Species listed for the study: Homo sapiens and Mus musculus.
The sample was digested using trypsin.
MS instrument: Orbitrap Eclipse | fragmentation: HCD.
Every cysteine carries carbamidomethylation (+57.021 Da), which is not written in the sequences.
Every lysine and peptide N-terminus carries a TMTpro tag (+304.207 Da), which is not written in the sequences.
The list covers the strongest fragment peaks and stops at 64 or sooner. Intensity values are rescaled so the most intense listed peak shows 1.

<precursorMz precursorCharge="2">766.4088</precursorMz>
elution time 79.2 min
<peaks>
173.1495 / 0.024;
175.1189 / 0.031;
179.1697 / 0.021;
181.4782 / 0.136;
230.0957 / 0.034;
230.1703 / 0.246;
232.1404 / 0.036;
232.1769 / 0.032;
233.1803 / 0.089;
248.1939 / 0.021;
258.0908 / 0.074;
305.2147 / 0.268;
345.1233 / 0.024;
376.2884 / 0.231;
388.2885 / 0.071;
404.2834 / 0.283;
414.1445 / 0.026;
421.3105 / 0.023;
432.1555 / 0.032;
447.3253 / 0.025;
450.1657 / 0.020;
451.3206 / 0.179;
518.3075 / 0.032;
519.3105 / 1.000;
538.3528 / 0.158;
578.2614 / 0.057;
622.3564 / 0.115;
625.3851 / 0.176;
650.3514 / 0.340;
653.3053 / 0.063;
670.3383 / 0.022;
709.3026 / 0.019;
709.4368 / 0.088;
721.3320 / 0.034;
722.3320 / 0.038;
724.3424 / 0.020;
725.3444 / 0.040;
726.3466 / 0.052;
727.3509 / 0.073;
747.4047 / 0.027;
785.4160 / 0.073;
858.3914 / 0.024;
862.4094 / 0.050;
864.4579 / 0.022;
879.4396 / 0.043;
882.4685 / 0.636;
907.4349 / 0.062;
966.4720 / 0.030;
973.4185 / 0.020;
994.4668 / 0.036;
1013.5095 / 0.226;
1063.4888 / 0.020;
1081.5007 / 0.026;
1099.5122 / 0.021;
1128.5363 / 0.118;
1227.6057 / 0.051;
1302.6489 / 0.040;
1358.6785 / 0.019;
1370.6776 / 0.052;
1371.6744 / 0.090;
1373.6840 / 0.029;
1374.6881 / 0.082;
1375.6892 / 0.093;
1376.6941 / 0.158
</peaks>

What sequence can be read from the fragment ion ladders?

The 2+ precursor at m/z 766.4088 corresponds to a neutral mass of 1530.803 Da.

The y ladder begins at 19.018 (water plus a proton) and is read from the C-terminus:
y1 451.3206: +432.3028 = K(+304.21)
y2 538.3528: +87.0322 = S
y3 625.3851: +87.0323 = S
y4 785.4160: +160.0309 = C(+57.02)
y5 882.4685: +97.0525 = P
y6 1013.5095: +131.0410 = M
y7 1128.5363: +115.0268 = D
Last y ion to MH+: 403.27 = V with the terminal +304.21

Beginning at a proton (1.007), read the b ions from the N-terminus:
b1 404.2834: +403.2761 = V with the terminal +304.21
b2 519.3105: +115.0271 = D
b3 650.3514: +131.0409 = M
b4 747.4047: +97.0533 = P
b5 907.4349: +160.0302 = C(+57.02)
b6 994.4668: +87.0319 = S
b7 1081.5007: +87.0339 = S
The last b ion falls 432.30 short of MH+ minus water, which corresponds to K(+304.21)

Peptide matched to the spectrum: VDMPCSSK, computed mass 1530.803 Da.

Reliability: secure, 99%
Annotated peaks:
451.3206 → y1
538.3528 → y2
625.3851 → y3
785.4160 → y4
882.4685 → y5
1013.5095 → y6
1128.5363 → y7
404.2834 → b1
519.3105 → b2
650.3514 → b3
747.4047 → b4
907.4349 → b5
994.4668 → b6
1081.5007 → b7
864.4579 → y5-H2O
1063.4888 → b7-H2O
376.2884 → a1
622.3564 → a3
879.4396 → a5
966.4720 → a6
230.0957 → int(PC-CO)
258.0908 → int(PC)
345.1233 → int(PCS)
432.1555 → int(PCSS)
305.2147 → tag ion